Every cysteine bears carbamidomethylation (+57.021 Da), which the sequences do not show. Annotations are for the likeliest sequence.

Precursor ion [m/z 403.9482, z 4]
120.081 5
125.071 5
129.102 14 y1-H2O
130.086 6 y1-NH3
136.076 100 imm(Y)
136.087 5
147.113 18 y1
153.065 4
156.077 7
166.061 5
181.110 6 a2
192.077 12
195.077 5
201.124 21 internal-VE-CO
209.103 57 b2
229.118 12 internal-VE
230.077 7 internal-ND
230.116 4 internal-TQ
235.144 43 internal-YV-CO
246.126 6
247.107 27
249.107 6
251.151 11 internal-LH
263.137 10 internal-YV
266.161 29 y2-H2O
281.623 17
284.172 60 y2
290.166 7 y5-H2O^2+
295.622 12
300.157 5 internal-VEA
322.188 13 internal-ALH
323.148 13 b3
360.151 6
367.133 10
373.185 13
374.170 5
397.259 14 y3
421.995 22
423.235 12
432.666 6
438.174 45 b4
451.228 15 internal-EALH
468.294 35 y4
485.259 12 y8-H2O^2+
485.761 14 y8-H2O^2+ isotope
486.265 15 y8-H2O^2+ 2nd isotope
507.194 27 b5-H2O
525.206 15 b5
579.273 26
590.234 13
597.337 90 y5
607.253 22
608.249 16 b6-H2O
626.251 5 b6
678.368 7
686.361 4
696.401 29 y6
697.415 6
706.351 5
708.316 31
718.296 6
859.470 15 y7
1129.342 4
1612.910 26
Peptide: AHNDSTQYVEALHK
Match confidence: 0.99
Calculated mass: 1611.7641 Da | Mass error: -0.3 ppm | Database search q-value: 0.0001 | Measured neutral mass: 1611.764 Da | Order taken from the database: A1-H2

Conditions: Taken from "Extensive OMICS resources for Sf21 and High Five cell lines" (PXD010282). Species listed for the study: Spodoptera frugiperda and Trichoplusia ni. Experimental condition: strain: High Five; material: cells; extract: tryptic peptides, high pH reversed-phase prefractionated; method: MaxQuant Andromeda peak list, HCD FTMS. Enzyme used for proteolysis: trypsin. Charge deconvolution was applied to those fragments whose charge was readable.